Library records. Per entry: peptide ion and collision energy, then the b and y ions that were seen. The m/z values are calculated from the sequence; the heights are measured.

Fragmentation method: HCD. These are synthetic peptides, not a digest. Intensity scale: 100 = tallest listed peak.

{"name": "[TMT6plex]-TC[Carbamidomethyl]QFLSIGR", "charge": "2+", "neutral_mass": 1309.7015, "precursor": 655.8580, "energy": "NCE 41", "peaks": [[175.12, 80, "y1"], [232.14, 24, "y2"], [331.22, 28, "b1"], [345.22, 11, "y3"], [432.26, 20, "y4"], [491.25, 41, "b2"], [545.34, 14, "y5"], [619.31, 100, "b3"], [692.41, 16, "y6"], [766.38, 67, "b4"], [820.47, 8, "y7"], [879.46, 28, "b5"], [966.49, 20, "b6"], [980.50, 14, "y8"]]}

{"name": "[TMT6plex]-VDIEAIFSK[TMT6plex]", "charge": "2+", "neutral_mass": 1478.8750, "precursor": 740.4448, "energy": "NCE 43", "peaks": [[329.24, 26, "b1"], [376.28, 23, "y1"], [444.27, 100, "b2"], [463.31, 29, "y2"], [557.35, 18, "b3"], [610.38, 37, "y3"], [686.39, 54, "b4"], [723.46, 13, "y4"], [757.43, 51, "b5"], [794.50, 16, "y5"], [870.51, 24, "b6"], [923.54, 7, "y6"], [1017.58, 6, "b7"], [1036.62, 8, "y7"], [1151.65, 6, "y8"]]}

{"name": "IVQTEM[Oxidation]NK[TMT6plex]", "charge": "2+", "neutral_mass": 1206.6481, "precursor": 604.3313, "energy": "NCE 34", "peaks": [[213.16, 38, "b2"], [341.22, 38, "b3"], [376.28, 43, "y1"], [383.70, 11, "y4^2"], [434.23, 11, "y5^2"], [442.27, 7, "b4"], [490.32, 61, "y2"], [498.26, 37, "y6^2"], [547.79, 14, "y7^2"], [571.31, 12, "b5"], [637.35, 58, "y3"], [766.40, 47, "y4"], [867.44, 100, "y5"], [995.50, 26, "y6"]]}

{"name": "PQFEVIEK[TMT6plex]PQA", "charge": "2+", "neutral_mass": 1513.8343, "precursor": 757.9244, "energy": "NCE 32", "peaks": [[226.12, 100, "b2"], [315.17, 36, "y3"], [373.19, 25, "b3"], [502.23, 38, "b4"], [600.84, 14, "b8^2"], [672.42, 29, "y4"], [713.40, 3, "b10^2"], [714.38, 5, "b6"], [801.47, 46, "y5"], [914.55, 48, "y6"], [1013.62, 23, "y7"], [1142.66, 14, "y8"], [1200.68, 15, "b8"], [1289.73, 27, "y9"]]}

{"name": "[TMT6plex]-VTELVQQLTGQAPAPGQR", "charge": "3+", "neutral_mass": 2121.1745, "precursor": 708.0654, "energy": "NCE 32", "peaks": [[175.12, 11, "y1"], [313.17, 5, "y6^2"], [329.24, 3, "b1"], [457.25, 30, "y4"], [528.29, 8, "y5"], [559.33, 12, "b3"], [625.34, 100, "y6"], [672.41, 54, "b4"], [696.38, 27, "y7"], [771.48, 65, "b5"], [824.44, 10, "y8"], [881.46, 37, "y9"], [899.54, 29, "b6"], [982.51, 43, "y10"], [1027.60, 22, "b7"], [1095.59, 12, "y11"], [1140.68, 8, "b8"], [1223.65, 5, "y12"]]}

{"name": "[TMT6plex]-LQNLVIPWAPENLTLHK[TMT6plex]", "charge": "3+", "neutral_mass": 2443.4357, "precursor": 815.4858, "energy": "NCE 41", "peaks": [[257.17, 16, "y2^2"], [313.71, 3, "y3^2"], [343.25, 20, "b1"], [364.24, 3, "y4^2"], [376.28, 62, "y1"], [420.78, 2, "y5^2"], [471.31, 21, "b2"], [477.80, 3, "y6^2"], [513.33, 73, "y2"], [585.36, 73, "b3"], [590.85, 6, "y8^2"], [626.42, 23, "y3"], [698.44, 90, "b4"], [727.47, 23, "y4"], [797.51, 100, "b5"], [840.55, 4, "y5"], [910.59, 45, "b6"], [954.59, 5, "y6"], [1083.64, 2, "y7"], [1180.69, 10, "y8"], [1193.72, 1, "b8"], [1251.73, 2, "y9"], [1264.76, 1, "b9"]]}

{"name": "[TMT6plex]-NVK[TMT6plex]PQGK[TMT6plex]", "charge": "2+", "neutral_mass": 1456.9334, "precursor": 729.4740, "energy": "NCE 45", "peaks": [[344.21, 78, "b1"], [376.28, 19, "y1"], [433.30, 29, "y2"], [443.28, 41, "b2"], [513.33, 2, "b5^2"], [561.36, 10, "y3"], [658.41, 100, "y4"], [800.54, 42, "b3"], [1015.67, 7, "y5"], [1025.65, 5, "b5"]]}

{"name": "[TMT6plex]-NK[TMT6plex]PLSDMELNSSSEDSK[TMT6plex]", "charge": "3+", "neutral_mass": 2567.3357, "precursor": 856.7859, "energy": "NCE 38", "peaks": [[344.21, 7, "b1"], [351.24, 12, "b2^2"], [376.28, 13, "y1"], [456.31, 7, "b4^2"], [463.31, 53, "y2"], [499.82, 6, "b5^2"], [557.34, 100, "b6^2"], [578.33, 19, "y3"], [622.86, 18, "b7^2"], [687.38, 68, "b8^2"], [701.47, 13, "b2"], [707.38, 9, "y4"], [743.92, 15, "b9^2"], [794.41, 17, "y5"], [800.94, 13, "b10^2"], [844.46, 4, "b11^2"], [881.44, 17, "y6"], [911.61, 2, "b4"], [968.47, 16, "y7"], [1082.52, 13, "y8"], [1113.67, 10, "b6"], [1195.60, 4, "y9"], [1373.75, 6, "b8"], [1455.68, 2, "y11"]]}

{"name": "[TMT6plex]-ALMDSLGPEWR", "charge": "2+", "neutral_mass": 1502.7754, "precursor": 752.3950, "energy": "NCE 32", "peaks": [[175.12, 34, "y1"], [301.21, 47, "b1"], [361.20, 98, "y2"], [414.29, 32, "b2"], [545.33, 15, "b3"], [587.29, 8, "y4"], [644.32, 15, "y5"], [660.36, 96, "b4"], [747.39, 31, "b5"], [757.40, 9, "y6"], [844.43, 100, "y7"], [860.47, 28, "b6"], [917.50, 40, "b7"], [959.46, 15, "y8"], [1014.55, 1, "b8"], [1090.50, 23, "y9"], [1143.59, 50, "b9"], [1203.58, 24, "y10"], [1329.67, 9, "b10"]]}

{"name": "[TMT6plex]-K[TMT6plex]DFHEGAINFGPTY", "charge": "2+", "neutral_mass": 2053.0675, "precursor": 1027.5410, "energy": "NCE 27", "peaks": [[182.08, 2, "y1"], [283.13, 4, "y2"], [380.18, 31, "y3"], [437.20, 17, "y4"], [584.27, 9, "y5"], [587.43, 5, "b1"], [622.35, 32, "b7^2"], [678.89, 33, "b8^2"], [698.31, 13, "y6"], [702.46, 27, "b2"], [735.91, 90, "b9^2"], [809.44, 100, "b10^2"], [811.40, 3, "y7"], [837.95, 80, "b11^2"], [849.52, 5, "b3"], [886.48, 9, "b12^2"], [937.00, 34, "b13^2"], [986.58, 11, "b4"], [1068.50, 4, "y10"], [1115.62, 12, "b5"], [1172.65, 5, "b6"], [1205.56, 3, "y11"], [1243.68, 14, "b7"], [1352.63, 8, "y12"], [1356.77, 15, "b8"], [1470.81, 10, "b9"], [1674.90, 5, "b11"]]}